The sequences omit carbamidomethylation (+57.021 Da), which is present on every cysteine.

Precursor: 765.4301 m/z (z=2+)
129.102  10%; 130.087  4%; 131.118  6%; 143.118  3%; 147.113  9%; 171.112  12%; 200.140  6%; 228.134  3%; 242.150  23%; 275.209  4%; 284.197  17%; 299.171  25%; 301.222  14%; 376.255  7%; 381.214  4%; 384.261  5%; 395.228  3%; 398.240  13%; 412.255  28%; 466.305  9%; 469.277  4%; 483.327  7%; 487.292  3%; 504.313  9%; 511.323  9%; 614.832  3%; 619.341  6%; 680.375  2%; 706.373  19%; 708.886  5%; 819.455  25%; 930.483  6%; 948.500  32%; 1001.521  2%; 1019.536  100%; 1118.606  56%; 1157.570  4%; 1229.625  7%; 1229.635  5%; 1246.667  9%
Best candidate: LGLQVAELSDQTKK, confident, 99%
PTMs: none | Calculated mass: 1528.8461 Da | Matched intensity: 91% | Backbone bonds with an ion: 13 of 13 | Source protein: CoA-binding protein (NVIE_003120, A0A060HMT2) | Taxon: Nitrososphaera viennensis
Explained peaks:
129.102  10% [y1-H2O]; 130.087  4% [y1-NH3]; 131.118  6% [n/a]; 143.118  3% [a2]; 147.113  9% [y1]; 171.112  12% [b2]; 200.140  6% [QV-CO internal]; 228.134  3% [QV internal]; 242.150  23% [LQ internal]; 275.209  4% [y2]; 284.197  17% [b3]; 299.171  25% [GLQ internal]; 301.222  14% [n/a]; 376.255  7% [y3]; 381.214  4% [n/a]; 384.261  5% [a4]; 395.228  3% [b4-NH3]; 398.240  13% [GLQV internal]; 412.255  28% [b4]; 466.305  9% [n/a]; 469.277  4% [n/a]; 483.327  7% [a5]; 487.292  3% [y4-NH3]; 504.313  9% [y4]; 511.323  9% [b5]; 614.832  3% [y11-H2O(2+)]; 619.341  6% [y5]; 680.375  2% [y12(2+)]; 706.373  19% [y6]; 708.886  5% [y13(2+)]; 819.455  25% [y7]; 930.483  6% [y8-H2O]; 948.500  32% [y8]; 1001.521  2% [y9-H2O]; 1019.536  100% [y9]; 1118.606  56% [y10]; 1157.570  4% [n/a]; 1229.625  7% [n/a]; 1229.635  5% [y11-NH3]; 1246.667  9% [y11]

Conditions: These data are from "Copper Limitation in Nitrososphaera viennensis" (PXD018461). The sample under study is from Nitrososphaera viennensis EN76. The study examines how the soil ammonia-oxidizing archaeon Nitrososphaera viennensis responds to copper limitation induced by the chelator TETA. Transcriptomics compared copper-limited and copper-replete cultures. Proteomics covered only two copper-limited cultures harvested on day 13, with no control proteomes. The protease used was trypsin. These spectra were measured on Q Exactive Plus. Note that fragments of known charge are reported as if singly charged.